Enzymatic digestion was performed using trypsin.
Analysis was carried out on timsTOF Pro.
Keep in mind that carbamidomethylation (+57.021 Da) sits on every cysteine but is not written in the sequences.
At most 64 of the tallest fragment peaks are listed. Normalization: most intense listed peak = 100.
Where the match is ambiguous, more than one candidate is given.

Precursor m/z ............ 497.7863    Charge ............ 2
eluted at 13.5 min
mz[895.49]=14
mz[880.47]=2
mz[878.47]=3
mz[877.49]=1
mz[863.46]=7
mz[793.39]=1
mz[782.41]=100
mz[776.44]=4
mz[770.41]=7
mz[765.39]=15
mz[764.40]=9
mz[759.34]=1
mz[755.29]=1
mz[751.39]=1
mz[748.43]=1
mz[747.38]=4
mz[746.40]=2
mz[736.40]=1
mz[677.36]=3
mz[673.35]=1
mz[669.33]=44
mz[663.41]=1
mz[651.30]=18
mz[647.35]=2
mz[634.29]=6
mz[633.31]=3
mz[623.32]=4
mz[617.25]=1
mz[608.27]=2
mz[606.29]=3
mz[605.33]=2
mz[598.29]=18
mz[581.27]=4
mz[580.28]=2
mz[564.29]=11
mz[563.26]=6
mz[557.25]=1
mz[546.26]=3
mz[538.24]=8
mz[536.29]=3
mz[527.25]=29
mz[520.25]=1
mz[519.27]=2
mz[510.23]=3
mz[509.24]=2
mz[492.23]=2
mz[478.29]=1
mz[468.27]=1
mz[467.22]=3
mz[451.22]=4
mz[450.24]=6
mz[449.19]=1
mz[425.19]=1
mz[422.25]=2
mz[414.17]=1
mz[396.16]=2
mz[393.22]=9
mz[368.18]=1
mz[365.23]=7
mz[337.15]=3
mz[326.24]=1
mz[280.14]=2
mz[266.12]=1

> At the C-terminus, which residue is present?
That is leucine or isoleucine (L/I).

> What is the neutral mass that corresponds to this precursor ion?
993.558 Da, which is the difference m/z − 1.00728 multiplied by 2.

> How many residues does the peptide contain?
It has 10 residues.

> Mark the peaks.
782.41 y8; 669.33 y7; 527.25 y5; 598.29 y6; 765.39 y8-17; 895.49 y9; 764.40 y8-18; 393.22 internal IAAH; 863.46 b9; 581.27 y6-17; 776.44 b8; 510.23 y5-17; 878.47 y9-17; 280.14 internal AAH; 396.16 internal HGNS; 580.28 y6-18; 509.24 y5-18; 326.24 b3; 266.12 internal AHG; 877.49 y9-18

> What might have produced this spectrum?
{"VIIAAHGNSL": "95%"}

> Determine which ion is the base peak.
m/z 782.41 is identified as y8, representing the last 8 residues (IAAHGNSL), charge 1+.

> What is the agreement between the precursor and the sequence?
With a calculated m/z of 497.7876, the error comes to -2.7 ppm.

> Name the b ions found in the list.
b3, b8 and b9.